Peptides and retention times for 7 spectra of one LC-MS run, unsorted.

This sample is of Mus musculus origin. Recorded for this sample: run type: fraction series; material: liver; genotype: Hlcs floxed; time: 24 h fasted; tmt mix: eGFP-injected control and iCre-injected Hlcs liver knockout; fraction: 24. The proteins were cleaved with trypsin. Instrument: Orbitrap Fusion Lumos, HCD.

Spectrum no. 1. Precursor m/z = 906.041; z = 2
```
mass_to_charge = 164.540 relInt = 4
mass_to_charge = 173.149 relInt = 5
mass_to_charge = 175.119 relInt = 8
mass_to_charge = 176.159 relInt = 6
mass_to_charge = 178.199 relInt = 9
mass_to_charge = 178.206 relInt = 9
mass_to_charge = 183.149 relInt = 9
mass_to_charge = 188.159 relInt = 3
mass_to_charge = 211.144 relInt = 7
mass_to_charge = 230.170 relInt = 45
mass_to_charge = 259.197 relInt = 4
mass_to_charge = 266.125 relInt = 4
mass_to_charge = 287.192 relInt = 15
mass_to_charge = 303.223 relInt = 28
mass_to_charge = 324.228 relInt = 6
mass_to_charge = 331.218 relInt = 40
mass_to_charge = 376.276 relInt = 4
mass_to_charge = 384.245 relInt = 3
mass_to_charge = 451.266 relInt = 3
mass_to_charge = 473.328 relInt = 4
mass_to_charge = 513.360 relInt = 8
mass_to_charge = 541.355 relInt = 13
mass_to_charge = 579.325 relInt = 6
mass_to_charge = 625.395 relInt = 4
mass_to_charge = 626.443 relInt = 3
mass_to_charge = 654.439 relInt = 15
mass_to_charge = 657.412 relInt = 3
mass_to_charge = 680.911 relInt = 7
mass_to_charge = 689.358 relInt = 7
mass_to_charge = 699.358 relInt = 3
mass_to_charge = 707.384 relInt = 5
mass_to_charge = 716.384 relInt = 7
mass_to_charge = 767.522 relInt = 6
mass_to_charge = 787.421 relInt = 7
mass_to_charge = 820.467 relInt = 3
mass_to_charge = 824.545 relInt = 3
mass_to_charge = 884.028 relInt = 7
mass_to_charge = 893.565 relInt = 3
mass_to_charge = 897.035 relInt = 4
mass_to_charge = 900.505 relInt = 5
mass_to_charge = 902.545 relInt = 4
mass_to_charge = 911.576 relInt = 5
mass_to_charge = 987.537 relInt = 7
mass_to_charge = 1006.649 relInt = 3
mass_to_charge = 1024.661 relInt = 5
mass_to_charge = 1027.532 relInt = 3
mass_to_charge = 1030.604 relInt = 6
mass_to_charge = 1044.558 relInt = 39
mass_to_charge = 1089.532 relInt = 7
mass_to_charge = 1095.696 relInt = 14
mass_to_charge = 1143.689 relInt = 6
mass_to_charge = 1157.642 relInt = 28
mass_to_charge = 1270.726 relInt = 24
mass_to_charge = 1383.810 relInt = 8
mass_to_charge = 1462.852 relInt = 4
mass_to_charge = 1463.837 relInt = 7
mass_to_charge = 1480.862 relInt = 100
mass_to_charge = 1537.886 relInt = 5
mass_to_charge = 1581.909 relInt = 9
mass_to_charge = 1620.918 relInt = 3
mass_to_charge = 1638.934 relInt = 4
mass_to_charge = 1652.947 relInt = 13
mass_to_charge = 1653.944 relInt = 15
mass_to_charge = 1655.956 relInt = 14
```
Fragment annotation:
175.119,y1
183.149,internal PI-CO
211.144,internal PI
230.170,cleaved tag
266.125,internal HQ
303.223,a1
324.228,internal PIL
331.218,b1
451.266,y3
513.360,a3
541.355,b3
579.325,y4
626.443,a4
654.439,b4
680.911,b11^2
699.358,y5-NH3
716.384,y5
767.522,b5
787.421,y6
824.545,b6
893.565,b7-H2O
897.035,parent-H2O^2
900.505,y7
911.576,b7
987.537,y8
1006.649,b8-H2O
1024.661,b8
1027.532,y9-NH3
1044.558,y9
1095.696,b9
1157.642,y10
1270.726,y11
1383.810,y12
1462.852,y13-H2O
1463.837,y13-NH3
1480.862,y13
First choice: [+229.1629]-TPILLGSLAHQIYR
Confidence: 0.99
RT: 66.4 min

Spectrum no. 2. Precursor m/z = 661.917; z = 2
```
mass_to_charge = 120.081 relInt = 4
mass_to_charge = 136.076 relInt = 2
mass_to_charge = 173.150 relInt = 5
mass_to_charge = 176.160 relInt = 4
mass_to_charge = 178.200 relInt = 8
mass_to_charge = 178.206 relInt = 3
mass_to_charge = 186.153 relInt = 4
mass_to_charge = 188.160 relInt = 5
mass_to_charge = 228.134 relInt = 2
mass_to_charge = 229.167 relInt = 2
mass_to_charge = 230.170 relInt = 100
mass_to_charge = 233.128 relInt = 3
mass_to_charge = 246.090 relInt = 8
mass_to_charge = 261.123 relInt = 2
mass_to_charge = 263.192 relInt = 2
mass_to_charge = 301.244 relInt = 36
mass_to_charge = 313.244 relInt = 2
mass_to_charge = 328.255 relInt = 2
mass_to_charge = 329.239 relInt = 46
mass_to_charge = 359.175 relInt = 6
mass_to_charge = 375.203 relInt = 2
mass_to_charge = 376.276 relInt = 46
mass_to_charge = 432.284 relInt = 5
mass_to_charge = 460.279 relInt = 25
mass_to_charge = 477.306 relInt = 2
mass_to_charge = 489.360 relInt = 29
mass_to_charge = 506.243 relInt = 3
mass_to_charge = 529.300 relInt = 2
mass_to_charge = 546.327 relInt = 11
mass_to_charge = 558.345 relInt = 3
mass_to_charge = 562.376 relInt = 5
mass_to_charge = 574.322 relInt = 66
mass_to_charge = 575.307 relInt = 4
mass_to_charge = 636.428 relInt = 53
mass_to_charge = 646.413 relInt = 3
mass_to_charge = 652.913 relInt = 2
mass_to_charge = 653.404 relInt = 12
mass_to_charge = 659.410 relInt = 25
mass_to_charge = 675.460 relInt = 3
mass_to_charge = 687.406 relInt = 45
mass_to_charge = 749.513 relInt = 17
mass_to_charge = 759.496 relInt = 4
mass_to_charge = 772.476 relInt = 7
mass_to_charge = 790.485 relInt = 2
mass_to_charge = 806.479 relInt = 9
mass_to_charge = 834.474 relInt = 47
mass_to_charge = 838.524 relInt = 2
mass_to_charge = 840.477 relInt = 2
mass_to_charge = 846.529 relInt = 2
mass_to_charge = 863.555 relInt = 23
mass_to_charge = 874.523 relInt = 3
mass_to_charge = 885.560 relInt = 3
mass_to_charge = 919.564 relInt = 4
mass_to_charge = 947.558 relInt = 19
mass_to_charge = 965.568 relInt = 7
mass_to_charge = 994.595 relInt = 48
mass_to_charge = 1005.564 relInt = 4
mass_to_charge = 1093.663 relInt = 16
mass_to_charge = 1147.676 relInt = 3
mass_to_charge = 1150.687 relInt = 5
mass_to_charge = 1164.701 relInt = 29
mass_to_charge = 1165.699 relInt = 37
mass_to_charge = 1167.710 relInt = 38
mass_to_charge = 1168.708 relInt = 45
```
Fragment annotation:
120.081,F immonium
228.134,internal NI
230.170,cleaved tag
246.090,internal MN
301.244,a1
329.239,b1
359.175,internal MNI
375.203,internal NIF
376.276,y1
432.284,y5^2
460.279,b2
489.360,y2
506.243,internal MNIF
546.327,a3
574.322,b3
636.428,y3
652.913,parent-H2O^2
653.404,parent-NH3^2
659.410,a4
687.406,b4
749.513,y4
806.479,a5
834.474,b5
846.529,y5-NH3
863.555,y5
919.564,a6
947.558,b6
994.595,y6
First choice: [+229.1629]-VMNIFLK[+229.1629]
Confidence: 0.99
RT: 70.0 min

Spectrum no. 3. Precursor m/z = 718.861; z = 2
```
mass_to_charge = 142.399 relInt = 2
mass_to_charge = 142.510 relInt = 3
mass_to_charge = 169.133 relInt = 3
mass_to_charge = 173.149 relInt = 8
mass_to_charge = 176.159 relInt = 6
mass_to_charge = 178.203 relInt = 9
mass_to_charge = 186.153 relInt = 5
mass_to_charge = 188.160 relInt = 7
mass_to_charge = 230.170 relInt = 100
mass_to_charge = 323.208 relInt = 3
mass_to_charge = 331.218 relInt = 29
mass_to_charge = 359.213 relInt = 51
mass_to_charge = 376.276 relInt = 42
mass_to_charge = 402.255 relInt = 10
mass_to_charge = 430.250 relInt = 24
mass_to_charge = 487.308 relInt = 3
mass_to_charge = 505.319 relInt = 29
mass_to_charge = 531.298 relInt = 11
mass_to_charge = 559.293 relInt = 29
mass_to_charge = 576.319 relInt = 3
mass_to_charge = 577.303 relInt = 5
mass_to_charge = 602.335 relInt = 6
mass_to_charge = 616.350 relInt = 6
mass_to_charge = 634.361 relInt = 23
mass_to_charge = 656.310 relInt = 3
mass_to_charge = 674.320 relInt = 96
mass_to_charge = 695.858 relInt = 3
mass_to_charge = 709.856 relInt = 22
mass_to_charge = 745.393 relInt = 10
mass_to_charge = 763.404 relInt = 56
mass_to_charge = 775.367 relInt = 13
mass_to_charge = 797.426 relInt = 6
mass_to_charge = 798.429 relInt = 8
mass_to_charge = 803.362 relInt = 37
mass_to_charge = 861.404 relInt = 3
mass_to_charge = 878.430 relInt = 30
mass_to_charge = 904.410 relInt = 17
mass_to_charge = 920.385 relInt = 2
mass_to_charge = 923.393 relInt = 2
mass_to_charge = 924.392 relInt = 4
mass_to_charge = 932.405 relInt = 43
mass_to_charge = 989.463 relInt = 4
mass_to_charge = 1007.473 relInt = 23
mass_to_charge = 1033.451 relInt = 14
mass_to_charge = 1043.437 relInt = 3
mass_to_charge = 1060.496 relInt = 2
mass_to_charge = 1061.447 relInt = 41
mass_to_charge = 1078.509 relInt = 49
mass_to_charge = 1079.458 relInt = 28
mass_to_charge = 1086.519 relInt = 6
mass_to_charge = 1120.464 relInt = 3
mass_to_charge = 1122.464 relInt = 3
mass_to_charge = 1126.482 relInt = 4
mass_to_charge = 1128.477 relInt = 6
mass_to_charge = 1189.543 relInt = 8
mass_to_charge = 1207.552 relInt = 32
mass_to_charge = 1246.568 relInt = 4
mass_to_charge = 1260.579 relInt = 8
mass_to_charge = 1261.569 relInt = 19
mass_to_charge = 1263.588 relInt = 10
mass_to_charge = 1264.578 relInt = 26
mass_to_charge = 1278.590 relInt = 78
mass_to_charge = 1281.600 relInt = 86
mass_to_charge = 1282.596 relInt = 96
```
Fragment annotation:
230.170,cleaved tag
331.218,a1
359.213,b1
376.276,y1
402.255,a2
430.250,b2
487.308,y2-H2O
505.319,y2
531.298,a3
559.293,b3
616.350,y3-H2O
634.361,y3
656.310,b4-H2O
674.320,b4
709.856,parent-H2O^2
745.393,y4-H2O
763.404,y4
775.367,a5
803.362,b5
861.404,y5-NH3
878.430,y5
904.410,a6
932.405,b6
989.463,y6-H2O
1007.473,y6
1033.451,a7
1043.437,b7-H2O
1060.496,y7-H2O
1061.447,b7
1078.509,y7
First choice: [+229.1629]-EAEDEEEK[+229.1629]
Confidence: 0.99
RT: 24.6 min

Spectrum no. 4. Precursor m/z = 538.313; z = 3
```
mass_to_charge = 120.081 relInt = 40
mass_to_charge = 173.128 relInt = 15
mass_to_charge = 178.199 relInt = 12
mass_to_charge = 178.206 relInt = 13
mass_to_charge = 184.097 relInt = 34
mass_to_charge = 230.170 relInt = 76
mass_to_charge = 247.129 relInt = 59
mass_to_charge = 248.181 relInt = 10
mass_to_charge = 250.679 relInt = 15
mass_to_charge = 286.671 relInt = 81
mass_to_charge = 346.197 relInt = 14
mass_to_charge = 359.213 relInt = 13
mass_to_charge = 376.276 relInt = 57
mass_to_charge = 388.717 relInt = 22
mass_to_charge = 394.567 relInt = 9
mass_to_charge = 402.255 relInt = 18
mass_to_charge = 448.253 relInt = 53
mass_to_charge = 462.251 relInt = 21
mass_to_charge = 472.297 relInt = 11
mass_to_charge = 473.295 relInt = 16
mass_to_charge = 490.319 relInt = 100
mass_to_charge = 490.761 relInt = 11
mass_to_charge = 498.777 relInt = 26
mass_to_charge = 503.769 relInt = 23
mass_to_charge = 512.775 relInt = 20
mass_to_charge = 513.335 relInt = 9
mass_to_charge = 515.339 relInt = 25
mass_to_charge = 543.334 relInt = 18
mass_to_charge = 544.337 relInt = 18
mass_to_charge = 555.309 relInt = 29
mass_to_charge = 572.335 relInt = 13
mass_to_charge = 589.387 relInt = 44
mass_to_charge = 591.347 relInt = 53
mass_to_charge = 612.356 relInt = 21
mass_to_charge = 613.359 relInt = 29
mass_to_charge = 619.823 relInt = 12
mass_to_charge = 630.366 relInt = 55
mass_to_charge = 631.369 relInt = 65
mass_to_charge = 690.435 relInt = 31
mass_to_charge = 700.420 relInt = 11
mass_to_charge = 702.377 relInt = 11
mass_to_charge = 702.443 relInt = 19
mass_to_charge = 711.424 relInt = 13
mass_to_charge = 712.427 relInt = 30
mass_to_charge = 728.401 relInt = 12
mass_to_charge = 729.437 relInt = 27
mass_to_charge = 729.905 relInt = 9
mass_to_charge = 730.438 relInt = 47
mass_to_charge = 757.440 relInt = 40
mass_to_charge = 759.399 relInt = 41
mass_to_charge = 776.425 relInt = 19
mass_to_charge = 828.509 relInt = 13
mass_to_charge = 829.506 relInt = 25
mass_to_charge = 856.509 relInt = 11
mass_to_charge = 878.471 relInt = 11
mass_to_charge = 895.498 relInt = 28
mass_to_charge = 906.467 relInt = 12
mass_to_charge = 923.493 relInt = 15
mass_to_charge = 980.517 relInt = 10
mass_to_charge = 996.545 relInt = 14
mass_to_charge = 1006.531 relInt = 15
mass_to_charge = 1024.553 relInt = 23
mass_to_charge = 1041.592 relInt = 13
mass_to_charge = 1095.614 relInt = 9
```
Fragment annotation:
120.081,F immonium
230.170,cleaved tag
286.671,b3^2
376.276,y1
388.717,b5^2
462.251,b6^2
473.295,y2-NH3
490.319,y2
503.769,b7-H2O^2
512.775,b7^2
544.337,a3
555.309,b3-NH3
572.335,b3
589.387,y3
690.435,y4
702.377,b4-NH3
759.399,b5-NH3
776.425,b5
895.498,a6
906.467,b6-NH3
923.493,b6
1006.531,b7-H2O
1041.592,y7
First choice: [+229.1629]-RADFGFTVNK[+229.1629]
Confidence: 0.99
RT: 55.0 min

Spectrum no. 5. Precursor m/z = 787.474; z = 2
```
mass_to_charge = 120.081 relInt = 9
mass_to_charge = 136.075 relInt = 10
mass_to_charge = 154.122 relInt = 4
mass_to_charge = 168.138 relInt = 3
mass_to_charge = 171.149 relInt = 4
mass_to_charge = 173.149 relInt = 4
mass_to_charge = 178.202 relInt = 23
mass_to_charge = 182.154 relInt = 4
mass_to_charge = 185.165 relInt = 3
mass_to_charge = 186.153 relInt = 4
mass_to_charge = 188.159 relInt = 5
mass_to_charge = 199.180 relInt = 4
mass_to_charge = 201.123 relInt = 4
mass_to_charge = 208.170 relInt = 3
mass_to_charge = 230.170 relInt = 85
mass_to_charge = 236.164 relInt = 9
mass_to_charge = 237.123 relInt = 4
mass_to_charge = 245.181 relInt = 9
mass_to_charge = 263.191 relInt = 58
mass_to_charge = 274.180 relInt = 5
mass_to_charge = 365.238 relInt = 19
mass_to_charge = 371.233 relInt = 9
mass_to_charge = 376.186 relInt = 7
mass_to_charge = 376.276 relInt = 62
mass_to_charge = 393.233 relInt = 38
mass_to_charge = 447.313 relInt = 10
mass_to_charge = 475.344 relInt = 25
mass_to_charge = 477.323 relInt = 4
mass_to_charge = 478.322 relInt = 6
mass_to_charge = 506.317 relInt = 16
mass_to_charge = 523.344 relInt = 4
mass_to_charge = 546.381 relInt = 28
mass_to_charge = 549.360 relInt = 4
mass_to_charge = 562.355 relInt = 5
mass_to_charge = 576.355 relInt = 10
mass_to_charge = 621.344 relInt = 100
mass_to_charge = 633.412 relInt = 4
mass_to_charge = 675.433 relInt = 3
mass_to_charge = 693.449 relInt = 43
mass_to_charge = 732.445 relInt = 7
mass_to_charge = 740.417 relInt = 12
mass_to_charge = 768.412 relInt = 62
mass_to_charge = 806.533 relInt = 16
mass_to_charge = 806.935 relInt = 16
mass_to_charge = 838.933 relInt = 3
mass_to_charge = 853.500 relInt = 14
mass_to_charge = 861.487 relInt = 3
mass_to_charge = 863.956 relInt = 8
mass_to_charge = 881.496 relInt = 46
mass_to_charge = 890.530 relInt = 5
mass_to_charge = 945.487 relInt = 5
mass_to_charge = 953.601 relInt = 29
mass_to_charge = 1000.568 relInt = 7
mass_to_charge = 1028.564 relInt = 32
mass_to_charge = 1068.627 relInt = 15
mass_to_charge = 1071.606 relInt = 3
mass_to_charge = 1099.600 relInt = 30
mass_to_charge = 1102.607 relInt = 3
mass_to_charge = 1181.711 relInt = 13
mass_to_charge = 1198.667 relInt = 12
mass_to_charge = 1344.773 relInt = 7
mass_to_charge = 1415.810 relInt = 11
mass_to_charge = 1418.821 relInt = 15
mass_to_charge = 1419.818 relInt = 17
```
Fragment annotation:
120.081,F immonium
136.075,Y immonium
230.170,cleaved tag
365.238,a1
376.186,internal LDF
376.276,y1
393.233,b1
475.344,y2
478.322,a2
506.317,b2
546.381,y3
621.344,b3
693.449,y4
740.417,a4
768.412,b4
806.533,y5
853.500,a5
881.496,b5
953.601,y6
1000.568,a6
1028.564,b6
1068.627,y7
1071.606,a7
1099.600,b7
1181.711,y8
1198.667,b8
First choice: [+229.1629]-YLDFIFAVK[+229.1629]
Confidence: 0.99
RT: 79.3 min

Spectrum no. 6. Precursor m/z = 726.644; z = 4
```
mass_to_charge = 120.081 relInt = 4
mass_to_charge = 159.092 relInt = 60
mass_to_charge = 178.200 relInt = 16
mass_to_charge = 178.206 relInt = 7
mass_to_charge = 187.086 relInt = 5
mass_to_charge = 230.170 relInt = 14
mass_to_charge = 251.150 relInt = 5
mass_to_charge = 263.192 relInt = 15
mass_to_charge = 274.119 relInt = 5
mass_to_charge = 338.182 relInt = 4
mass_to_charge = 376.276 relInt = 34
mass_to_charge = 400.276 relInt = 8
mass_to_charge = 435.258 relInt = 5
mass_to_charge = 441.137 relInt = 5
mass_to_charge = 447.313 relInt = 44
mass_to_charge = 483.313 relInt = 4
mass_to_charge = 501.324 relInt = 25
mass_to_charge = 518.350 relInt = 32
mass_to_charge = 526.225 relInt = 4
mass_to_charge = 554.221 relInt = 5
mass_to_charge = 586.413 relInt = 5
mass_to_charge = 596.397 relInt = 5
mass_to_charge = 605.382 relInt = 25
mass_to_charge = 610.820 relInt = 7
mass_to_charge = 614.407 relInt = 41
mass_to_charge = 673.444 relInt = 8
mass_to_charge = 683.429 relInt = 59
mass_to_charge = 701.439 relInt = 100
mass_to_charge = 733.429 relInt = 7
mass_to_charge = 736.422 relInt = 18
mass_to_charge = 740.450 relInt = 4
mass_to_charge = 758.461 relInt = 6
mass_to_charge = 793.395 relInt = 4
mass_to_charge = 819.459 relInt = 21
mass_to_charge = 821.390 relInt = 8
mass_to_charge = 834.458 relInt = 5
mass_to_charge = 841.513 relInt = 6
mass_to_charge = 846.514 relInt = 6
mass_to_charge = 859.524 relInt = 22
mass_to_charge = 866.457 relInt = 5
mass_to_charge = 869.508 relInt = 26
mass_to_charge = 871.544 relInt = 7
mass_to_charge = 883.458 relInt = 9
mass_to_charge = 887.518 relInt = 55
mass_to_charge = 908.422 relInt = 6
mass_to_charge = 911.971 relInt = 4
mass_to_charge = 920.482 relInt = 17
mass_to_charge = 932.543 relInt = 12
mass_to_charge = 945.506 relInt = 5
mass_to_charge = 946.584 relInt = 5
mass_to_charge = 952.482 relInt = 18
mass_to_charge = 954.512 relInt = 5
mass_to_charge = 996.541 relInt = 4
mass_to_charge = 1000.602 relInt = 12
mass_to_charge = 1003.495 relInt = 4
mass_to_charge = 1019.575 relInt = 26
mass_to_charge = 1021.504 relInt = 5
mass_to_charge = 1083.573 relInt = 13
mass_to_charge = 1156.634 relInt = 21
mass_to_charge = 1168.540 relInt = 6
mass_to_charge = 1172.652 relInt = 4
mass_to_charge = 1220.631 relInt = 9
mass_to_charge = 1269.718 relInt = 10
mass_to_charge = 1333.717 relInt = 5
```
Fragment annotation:
159.092,W immonium
230.170,cleaved tag
251.150,internal LH
274.119,internal SW
338.182,internal LHS
376.276,y1
400.276,b2
447.313,y2
483.313,b3-H2O
501.324,b3
518.350,y3
586.413,a4
596.397,b4-H2O
605.382,y4
610.820,y9^2
614.407,b4
673.444,a5
683.429,b5-H2O
701.439,b5
736.422,y5
819.459,y6-CH4SO
834.458,y14-CH4SO^2
859.524,a6
866.457,y14^2
869.508,b6-H2O
883.458,y6
887.518,b6
920.482,y16-CH4SO^2
932.543,y7-CH4SO
945.506,b16-H2O^2
952.482,y16^2
954.512,b16^2
996.541,y7
1000.602,b7
1019.575,y8-CH4SO
1083.573,y8
1156.634,y9-CH4SO
1172.652,b9
1220.631,y9
1269.718,y10-CH4SO
1333.717,y10
First choice: [+229.1629]-GLTLSWIGDGNNILHSIM[+15.9949]MSAAK[+229.1629]
Confidence: 0.98
RT: 79.1 min

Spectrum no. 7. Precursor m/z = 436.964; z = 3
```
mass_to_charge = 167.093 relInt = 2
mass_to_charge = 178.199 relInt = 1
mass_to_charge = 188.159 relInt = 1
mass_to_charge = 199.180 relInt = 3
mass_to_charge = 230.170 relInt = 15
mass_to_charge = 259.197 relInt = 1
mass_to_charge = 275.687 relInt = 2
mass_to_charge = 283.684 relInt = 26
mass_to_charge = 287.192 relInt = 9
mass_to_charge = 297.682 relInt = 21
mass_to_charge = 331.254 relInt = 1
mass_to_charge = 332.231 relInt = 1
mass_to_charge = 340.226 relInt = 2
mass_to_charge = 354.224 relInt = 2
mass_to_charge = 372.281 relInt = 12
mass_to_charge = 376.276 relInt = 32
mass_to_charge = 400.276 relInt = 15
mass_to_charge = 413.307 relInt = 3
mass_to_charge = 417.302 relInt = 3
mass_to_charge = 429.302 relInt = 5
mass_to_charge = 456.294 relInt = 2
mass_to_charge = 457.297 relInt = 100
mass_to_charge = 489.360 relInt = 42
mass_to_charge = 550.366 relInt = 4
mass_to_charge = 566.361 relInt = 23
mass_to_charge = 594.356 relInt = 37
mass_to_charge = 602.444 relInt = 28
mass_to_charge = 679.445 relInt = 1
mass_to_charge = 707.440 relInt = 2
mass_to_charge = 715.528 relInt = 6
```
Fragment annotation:
230.170,cleaved tag
259.197,a1
287.192,b1
297.682,b4^2
354.224,b5^2
372.281,a2
376.276,y1
400.276,b2
429.302,a3
457.297,b3
489.360,y2
566.361,a4
594.356,b4
602.444,y3
679.445,a5
707.440,b5
715.528,y4
First choice: [+229.1629]-GIGHLLLK[+229.1629]
Confidence: 0.99
RT: 58.5 min